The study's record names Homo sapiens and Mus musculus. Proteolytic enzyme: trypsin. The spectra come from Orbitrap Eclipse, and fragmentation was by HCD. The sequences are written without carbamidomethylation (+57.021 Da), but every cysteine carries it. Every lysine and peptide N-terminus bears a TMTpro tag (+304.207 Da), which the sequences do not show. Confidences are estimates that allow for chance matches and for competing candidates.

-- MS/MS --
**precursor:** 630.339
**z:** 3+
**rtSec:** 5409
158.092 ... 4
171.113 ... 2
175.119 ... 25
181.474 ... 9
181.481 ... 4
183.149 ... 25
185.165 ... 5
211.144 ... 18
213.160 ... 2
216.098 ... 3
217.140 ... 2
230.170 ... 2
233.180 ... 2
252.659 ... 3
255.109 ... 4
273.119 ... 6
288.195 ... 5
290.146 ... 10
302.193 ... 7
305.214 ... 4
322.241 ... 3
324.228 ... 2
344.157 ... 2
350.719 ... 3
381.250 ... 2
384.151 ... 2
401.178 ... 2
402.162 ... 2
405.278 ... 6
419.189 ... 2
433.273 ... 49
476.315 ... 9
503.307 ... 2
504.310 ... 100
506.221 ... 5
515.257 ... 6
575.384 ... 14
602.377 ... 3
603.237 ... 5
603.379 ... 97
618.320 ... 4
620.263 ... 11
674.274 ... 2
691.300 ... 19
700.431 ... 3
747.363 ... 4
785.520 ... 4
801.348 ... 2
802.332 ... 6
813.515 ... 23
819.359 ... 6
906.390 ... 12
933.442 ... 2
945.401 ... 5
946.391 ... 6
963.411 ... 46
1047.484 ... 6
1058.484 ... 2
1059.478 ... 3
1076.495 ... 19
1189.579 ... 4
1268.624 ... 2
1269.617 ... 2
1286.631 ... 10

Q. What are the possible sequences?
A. QAVPLIGSQANSEDR (firm, 99%)

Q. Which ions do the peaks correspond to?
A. {"b(2)": 504.310, "b(3)": 603.379, "b(1)": 433.273, "y(9)": 963.411, "y(1)": 175.119, "internal-PL-CO": 183.149, "b(5)": 813.515, "y(6)": 691.300, "y(10)": 1076.495, "internal-PL": 211.144, "a(3)": 575.384, "y(8)": 906.390, "y(5)": 620.263, "y(12)": 1286.631, "y(2)": 290.146, "a(2)": 476.315, "y(2)-NH3": 273.119, "a(1)": 405.278, "y(7)": 819.359, "y(9)-NH3": 946.391, "y(7)-NH3": 802.332, "y(9)-H2O": 945.401, "y(5)-NH3": 603.237, "y(4)": 506.221, "y(11)": 1189.579, "whole tag": 305.214, "a(5)": 785.520, "y(1)-NH3": 158.092, "b(4)": 700.431, "y(10)-NH3": 1059.478, "internal-SQ": 216.098, "y(10)-H2O": 1058.484, "y(3)-H2O": 401.178, "y(6)-NH3": 674.274, "internal-GSQA": 344.157, "y(3)": 419.189, "y(12)-NH3": 1269.617, "internal-PLI": 324.228, "internal-AVPL": 381.250, "internal-AV": 171.113, "y(7)-H2O": 801.348, "y(12)-H2O": 1268.624, "y(3)-NH3": 402.162}

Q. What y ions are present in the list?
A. y1, y2, y3, y4, y5, y6, y7, y8, y9, y10, y11 and y12.

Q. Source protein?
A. Cyclin-dependent kinase inhibitor 1B (Cdkn1b, P46414, Mus musculus), residues 114 to 128.